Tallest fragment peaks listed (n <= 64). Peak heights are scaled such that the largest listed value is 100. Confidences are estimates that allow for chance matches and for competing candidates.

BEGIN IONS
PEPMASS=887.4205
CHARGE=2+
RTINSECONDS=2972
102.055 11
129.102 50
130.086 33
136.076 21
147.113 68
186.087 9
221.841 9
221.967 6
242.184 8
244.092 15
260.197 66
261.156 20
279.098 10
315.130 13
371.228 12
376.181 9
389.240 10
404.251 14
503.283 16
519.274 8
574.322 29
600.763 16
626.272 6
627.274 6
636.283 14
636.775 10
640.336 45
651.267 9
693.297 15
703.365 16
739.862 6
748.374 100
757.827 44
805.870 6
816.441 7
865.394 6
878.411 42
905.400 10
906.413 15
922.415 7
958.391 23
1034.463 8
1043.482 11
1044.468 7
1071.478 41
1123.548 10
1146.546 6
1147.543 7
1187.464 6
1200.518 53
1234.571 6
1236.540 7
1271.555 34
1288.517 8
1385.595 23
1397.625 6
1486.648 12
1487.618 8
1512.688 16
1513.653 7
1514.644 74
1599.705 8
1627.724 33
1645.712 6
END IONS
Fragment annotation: 748.374: y13++, 1514.644: b13, 147.113: y1, 260.197: y2, 1200.518: b10, 129.102: y1-H2O, 640.336: y11++, 757.827: b13++, 878.411: p-H2O++, 1071.478: b9, 1271.555: b11, 1627.724: b14, 130.086: y1-NH3, 574.322: y5, 1385.595: b12, 958.391: b8, 136.076: immonium Y, 703.365: y6, 503.283: y4, 600.763: b10++, 693.297: b12++, 244.092: internal-NE, 636.283: b11++, 315.130: internal-EAN, 371.228: y3-H2O, 1486.648: a13, 102.055: immonium E, 1043.482: a9, 279.098: b2, 389.240: y3, 186.087: internal-AN, 651.267: b5, 242.184: y2-H2O, 816.441: y7, 627.274: b11-H2O++, 739.862: y13-NH3++
Match: YDTDRSGYIEANELK
Match confidence: 99%
Modifications: none
Chemical formula: C76H116N20O29
Calculated monoisotopic mass: 1772.8217 Da
Bonds covered: 10 of 14
Source protein: Calretinin (Calb2, Q08331)
Organism: Mus musculus
Neutral mass: 1772.826 Da
Residues the ladder does not order: Y1-D2, T3-D4, S6-Y8

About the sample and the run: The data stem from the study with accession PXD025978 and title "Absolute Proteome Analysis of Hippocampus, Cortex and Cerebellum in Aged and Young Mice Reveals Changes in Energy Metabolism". Organism(s): Mus musculus. The proteins had been digested by trypsin. MS instrument: Q Exactive HF | fragmentation: HCD.